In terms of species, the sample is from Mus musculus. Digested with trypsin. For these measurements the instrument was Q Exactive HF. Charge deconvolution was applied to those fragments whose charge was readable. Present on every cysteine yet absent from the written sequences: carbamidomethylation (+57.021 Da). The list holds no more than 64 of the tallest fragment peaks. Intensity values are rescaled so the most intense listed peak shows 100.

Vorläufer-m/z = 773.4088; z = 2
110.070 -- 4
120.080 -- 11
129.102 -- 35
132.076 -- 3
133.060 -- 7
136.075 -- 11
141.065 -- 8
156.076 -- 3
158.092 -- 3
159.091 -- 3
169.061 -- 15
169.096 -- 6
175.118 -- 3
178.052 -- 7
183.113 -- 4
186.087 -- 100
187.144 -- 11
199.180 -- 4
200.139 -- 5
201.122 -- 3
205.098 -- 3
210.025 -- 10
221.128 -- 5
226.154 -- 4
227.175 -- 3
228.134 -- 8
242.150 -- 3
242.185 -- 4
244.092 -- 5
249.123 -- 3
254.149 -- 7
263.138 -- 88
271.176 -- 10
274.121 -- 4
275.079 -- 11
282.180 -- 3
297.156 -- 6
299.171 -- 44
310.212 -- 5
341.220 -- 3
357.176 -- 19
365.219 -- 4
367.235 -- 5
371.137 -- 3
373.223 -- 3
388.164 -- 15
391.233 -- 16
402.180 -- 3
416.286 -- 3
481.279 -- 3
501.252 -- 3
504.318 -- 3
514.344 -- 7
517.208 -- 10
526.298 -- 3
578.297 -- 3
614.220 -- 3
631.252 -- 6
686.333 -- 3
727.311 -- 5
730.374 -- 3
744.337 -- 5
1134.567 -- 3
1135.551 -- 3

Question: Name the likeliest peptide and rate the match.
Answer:
1. ANIINCLQDLKPF - 99%

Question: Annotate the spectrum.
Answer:
mz,ion
263.138,y2
391.233,y3
504.318,y4
1134.567,y9
186.087,b2
299.171,b3
526.298,b5
686.333,b6
373.223,y3-H2O
730.374,y6-NH3
169.061,b2-NH3
158.092,a2
271.176,a3
199.180,internal-II-CO
200.139,internal-NI-CO
226.154,internal-KP
227.175,internal-II
228.134,internal-NI
242.150,internal-LQ
242.185,internal-LK
244.092,internal-QD
274.121,internal-CL
275.079,internal-NC
341.220,internal-NII
357.176,internal-LQD
388.164,internal-INC
402.180,internal-CLQ
501.252,internal-IINC
517.208,internal-CLQD
120.080,immonium F

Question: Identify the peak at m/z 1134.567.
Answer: m/z 1134.567 is assigned as y9, that is, the last 9 residues (NCLQDLKPF), charge 1+.